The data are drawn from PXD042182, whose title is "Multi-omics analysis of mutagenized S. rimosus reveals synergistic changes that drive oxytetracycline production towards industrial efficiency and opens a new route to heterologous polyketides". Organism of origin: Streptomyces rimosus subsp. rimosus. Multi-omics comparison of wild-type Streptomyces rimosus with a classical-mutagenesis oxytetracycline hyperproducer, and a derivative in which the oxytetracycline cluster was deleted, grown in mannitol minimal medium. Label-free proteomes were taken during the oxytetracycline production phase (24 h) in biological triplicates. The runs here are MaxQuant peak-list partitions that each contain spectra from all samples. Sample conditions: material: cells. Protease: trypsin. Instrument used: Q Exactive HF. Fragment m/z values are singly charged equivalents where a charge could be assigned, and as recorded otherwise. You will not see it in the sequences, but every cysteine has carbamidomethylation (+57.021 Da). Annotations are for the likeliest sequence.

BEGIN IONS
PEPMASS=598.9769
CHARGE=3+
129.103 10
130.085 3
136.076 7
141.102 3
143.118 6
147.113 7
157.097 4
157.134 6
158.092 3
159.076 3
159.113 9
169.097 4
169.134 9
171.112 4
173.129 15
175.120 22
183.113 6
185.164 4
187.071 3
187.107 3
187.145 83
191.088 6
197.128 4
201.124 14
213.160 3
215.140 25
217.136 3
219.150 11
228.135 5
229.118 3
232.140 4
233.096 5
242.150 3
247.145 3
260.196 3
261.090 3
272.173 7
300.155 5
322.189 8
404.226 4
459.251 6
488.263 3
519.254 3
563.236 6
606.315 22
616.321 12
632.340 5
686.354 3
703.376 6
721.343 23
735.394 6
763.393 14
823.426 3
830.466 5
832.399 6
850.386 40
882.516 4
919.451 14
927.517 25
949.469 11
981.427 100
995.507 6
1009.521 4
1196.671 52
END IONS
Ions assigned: 175.120 -> y1, 404.226 -> y3, 519.254 -> y4, 632.340 -> y5, 703.376 -> y6, 919.451 -> y8, 488.263 -> b4, 616.321 -> b5, 763.393 -> b6, 158.092 -> y1-NH3, 686.354 -> y6-NH3, 300.155 -> b5-NH3²⁺, 735.394 -> a6, 136.076 -> imm Y
Top candidate: RYPAQFISEAIDQTR
Match probability: 0.90
Calculated mass: 1793.9060 Da
Precursor error: +1.6 ppm
Explained intensity: 15%
Backbone bonds with an ion: 9 of 14
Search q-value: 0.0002